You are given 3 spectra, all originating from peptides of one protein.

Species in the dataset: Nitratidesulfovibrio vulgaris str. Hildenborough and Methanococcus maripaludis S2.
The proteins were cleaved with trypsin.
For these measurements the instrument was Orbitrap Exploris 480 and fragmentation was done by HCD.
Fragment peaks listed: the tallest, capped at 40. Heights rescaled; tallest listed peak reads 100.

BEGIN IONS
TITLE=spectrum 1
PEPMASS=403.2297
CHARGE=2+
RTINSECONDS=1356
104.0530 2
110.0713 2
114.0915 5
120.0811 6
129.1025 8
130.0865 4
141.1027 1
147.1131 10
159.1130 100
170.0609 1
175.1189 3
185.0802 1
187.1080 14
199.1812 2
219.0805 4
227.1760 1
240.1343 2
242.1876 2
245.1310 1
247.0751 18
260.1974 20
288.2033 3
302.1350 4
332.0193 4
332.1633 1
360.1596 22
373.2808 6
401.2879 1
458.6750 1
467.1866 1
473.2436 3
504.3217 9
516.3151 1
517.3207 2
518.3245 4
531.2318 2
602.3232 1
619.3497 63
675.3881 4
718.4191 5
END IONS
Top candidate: SVDMILK
Estimated confidence: 99%
Assignments: 147.1131: y1, 260.1974: y2, 373.2808: y3, 504.3217: y4, 619.3497: y5, 718.4191: y6, 187.1080: b2, 302.1350: b3, 129.1025: y1-18, 130.0865: y1-17, 242.1876: y2-18, 602.3232: y5-17, 159.1130: a2, 199.1812: internal IL-28, 219.0805: internal DM-28, 227.1760: internal IL, 245.1310: internal MI, 247.0751: internal DM, 360.1596: internal DMI, 473.2436: internal DMIL, 104.0530: Imm-M

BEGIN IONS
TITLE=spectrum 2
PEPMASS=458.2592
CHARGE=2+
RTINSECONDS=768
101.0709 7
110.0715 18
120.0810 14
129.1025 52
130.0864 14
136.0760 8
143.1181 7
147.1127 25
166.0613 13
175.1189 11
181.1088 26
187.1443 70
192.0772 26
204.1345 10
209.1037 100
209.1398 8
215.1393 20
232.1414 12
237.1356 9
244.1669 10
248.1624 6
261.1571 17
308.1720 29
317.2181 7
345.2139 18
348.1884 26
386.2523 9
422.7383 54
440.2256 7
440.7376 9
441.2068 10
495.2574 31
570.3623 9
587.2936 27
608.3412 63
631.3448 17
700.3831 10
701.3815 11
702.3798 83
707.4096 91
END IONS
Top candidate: AHVLFSGGK
Estimated confidence: 99%
Assignments: 147.1127: y1, 204.1345: y2, 261.1571: y3, 348.1884: y4, 495.2574: y5, 608.3412: y6, 707.4096: y7, 422.7383: y8(2+), 209.1037: b2, 308.1720: b3, 129.1025: y1-18, 130.0864: y1-17, 181.1088: a2, 209.1398: internal HV-28, 237.1356: internal HV, 110.0715: Imm-H, 120.0810: Imm-F
Probably co-isolated: AFRPDITPKPTK, charge 3, m/z 457.60; its peaks: 248.1624: y2, 345.2139: y3, 570.3623: y5, 587.2936: b5, 700.3831: b6

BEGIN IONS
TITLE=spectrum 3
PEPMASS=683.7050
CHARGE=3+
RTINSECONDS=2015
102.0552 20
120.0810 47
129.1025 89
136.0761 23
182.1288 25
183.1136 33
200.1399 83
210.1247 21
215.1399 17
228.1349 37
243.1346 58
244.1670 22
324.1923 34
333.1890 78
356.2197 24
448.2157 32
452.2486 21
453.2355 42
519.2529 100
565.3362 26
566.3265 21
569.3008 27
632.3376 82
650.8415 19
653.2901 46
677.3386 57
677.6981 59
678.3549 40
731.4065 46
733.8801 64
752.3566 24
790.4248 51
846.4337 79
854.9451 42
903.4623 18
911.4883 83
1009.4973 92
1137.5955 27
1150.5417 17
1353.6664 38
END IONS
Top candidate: QVLEIISEKYDVIADGTR
Estimated confidence: 99%
Assignments: 333.1890: y3, 448.2157: y4, 519.2529: y5, 632.3376: y6, 731.4065: y7, 846.4337: y8, 1009.4973: y9, 1137.5955: y10, 569.3008: y10(2+), 1353.6664: y12, 677.3386: y12(2+), 733.8801: y13(2+), 790.4248: y14(2+), 854.9451: y15(2+), 911.4883: y16(2+), 228.1349: b2, 210.1247: b2-18, 324.1923: b3-17, 452.2486: b4-18, 453.2355: b4-17, 565.3362: b5-18, 650.8415: b11-18(2+), 200.1399: a2, 677.6981: parent-18(3+), 215.1399: internal LE-28, 243.1346: internal LE, 356.2197: internal LEI, 102.0552: Imm-E, 136.0761: Imm-Y

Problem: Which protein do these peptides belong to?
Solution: Uncharacterized protein (MMP0158, Q6M0W0, Methanococcus maripaludis).

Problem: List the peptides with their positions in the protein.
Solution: AHVLFSGGK (7-15), SVDMILK (71-77), QVLEIISEKYDVIADGTR (91-108).

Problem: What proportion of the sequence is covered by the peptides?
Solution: 34 of 199 residues covered (17%).